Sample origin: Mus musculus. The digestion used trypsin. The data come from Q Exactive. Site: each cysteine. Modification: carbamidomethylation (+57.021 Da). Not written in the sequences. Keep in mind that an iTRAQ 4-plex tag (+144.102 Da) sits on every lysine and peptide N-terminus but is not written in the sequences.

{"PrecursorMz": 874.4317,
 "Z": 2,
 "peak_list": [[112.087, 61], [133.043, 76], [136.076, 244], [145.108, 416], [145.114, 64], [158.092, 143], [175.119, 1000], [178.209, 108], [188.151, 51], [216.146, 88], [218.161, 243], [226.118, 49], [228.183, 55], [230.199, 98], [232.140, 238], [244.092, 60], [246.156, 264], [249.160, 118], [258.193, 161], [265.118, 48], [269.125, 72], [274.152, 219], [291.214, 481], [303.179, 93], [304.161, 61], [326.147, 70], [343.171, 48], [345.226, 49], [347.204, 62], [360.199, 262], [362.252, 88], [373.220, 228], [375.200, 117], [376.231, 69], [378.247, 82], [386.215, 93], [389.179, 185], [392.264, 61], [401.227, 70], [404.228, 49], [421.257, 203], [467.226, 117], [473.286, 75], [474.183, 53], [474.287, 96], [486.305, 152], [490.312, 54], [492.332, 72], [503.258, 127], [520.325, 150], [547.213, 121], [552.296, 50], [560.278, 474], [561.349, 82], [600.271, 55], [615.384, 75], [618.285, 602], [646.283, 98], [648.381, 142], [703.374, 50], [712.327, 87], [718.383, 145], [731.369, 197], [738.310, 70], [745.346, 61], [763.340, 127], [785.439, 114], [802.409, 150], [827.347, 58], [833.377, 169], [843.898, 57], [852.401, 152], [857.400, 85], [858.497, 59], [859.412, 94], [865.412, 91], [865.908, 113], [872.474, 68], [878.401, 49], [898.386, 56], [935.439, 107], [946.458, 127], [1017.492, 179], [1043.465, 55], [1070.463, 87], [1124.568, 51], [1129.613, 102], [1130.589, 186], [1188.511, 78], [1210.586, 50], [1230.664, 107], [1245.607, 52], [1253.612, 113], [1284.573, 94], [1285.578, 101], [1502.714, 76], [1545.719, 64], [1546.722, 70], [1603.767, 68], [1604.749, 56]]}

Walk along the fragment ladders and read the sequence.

Since the precursor at m/z 874.4317 has charge 2+, its neutral mass is 1746.849 Da.

y-ion series, C-terminus onward, starting at 19.018 (water plus a proton):
y1 175.119: +156.101 = R
y2 303.179: +128.060 = Q
y3 360.199: +57.020 = G
y5 560.278: +200.079 = tentatively A + E, order unknown
y(n) 833.377: +273.099 = tentatively C(+57.02) + L/I, or S + W, order unknown
y(n) 946.458: +113.081 = L/I
y(n) 1017.492: +71.034 = A
y(n) 1130.589: +113.097 = L/I
y(n) 1245.607: +115.018 = D
y(n) 1502.714: +257.107 = tentatively A + W, or E + Q, order unknown
From the last y ion up to MH+: 245.14 = T with the terminal +144.10

b-ion series, N-terminus onward, starting at 1.007 (a proton):
b1 246.156: +245.149 = T with the terminal +144.10
b2 375.200: +129.044 = E
b3 503.258: +128.058 = Q
b4 618.285: +115.027 = D
b5 731.369: +113.084 = L/I
b6 802.409: +71.040 = A

Sequence with mass gaps: TEQDLAL(273.099 Da)(200.079 Da)GQR. Read L as L or I.

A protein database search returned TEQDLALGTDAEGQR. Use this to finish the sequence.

GTD accounts for the 273.099 gap (calc. 273.096).
AE accounts for the 200.079 gap (calc. 200.080).
Total: 1746.851 Da calculated, 1746.849 Da from the precursor.

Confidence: 99%
Annotation:
- 175.119: y1
- 303.179: y2
- 360.199: y3
- 560.278: y5
- 833.377: y8
- 946.458: y9
- 1017.492: y10
- 1130.589: y11
- 1245.607: y12
- 1502.714: y14
- 246.156: b1
- 375.200: b2
- 503.258: b3
- 618.285: b4
- 731.369: b5
- 802.409: b6
- 158.092: y1-NH3
- 343.171: y3-NH3
- 600.271: b4-H2O
- 218.161: a1
- 347.204: a2
- 703.374: a5
- 112.087: R-NH3 immonium
- 145.108: whole tag